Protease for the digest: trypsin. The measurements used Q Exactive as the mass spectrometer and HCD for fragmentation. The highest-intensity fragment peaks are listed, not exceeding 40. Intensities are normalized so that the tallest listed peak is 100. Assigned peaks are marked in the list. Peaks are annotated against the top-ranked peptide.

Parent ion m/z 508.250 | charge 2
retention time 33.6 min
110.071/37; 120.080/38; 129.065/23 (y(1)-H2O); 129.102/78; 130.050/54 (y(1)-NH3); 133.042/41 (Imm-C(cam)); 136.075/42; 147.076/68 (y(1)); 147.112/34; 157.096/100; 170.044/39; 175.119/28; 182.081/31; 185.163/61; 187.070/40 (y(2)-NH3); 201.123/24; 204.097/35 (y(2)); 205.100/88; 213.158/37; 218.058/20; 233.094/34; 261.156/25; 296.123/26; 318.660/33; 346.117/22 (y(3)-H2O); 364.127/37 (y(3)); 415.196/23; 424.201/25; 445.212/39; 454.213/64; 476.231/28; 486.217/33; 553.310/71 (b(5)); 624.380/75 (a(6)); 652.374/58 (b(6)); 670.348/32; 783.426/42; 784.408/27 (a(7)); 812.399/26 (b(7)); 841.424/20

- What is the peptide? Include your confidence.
  REPLGVC[+57.0215]GQ - 99%

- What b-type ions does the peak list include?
  b5, b6 and b7.